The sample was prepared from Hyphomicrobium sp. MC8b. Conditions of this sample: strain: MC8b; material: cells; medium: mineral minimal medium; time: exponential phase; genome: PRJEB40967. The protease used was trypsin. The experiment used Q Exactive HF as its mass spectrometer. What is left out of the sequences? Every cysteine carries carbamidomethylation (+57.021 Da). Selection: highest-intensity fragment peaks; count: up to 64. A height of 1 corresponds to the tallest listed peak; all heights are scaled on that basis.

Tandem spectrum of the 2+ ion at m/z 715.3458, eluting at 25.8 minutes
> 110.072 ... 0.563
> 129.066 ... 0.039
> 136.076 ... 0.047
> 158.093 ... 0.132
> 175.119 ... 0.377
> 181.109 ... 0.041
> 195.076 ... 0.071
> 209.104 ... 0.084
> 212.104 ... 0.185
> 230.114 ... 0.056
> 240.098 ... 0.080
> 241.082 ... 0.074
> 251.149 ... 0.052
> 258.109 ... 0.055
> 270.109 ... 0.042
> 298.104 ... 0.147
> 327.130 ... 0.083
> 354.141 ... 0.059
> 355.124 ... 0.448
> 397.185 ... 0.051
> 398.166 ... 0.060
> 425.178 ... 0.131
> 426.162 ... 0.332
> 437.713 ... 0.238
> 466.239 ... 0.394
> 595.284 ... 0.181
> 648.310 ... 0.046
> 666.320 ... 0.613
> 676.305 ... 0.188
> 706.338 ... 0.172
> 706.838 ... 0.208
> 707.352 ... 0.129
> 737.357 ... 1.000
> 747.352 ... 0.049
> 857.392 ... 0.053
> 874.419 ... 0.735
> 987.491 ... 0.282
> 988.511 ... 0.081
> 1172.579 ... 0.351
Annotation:
737.357,y7
874.419,y8
666.320,y6
110.072,immonium H
355.124,b4-NH3
466.239,y4
175.119,y1
1172.579,y12
426.162,b5-NH3
987.491,y9
437.713,y8^2
706.838,precursor-NH3^2
676.305,b7-NH3
595.284,y5
706.338,precursor-H2O^2
298.104,b3-NH3
158.093,y1-NH3
425.178,b5-H2O
209.104,internal HA
240.098,b2-H2O
241.082,b2-NH3
354.141,b4-H2O
230.114,a2
258.109,b2
857.392,y8-NH3
251.149,internal LH
747.352,b8-NH3
136.076,immonium Y
648.310,y6-H2O
181.109,internal HA-CO
129.066,internal GA
Candidate sequences:
- QEGGALHAAEGYAR - 0.99
Mods: none | Calculated monoisotopic mass: 1428.6746 Da | Precursor mass error: +1.7 ppm | Backbone bonds with an ion: 8 of 13 | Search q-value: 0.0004 | From protein: Acetolactate synthase (HYPDE_33398, U3GML9) | Order not fixed by the main ion series: Q1-E2, G3-A5, G11-A13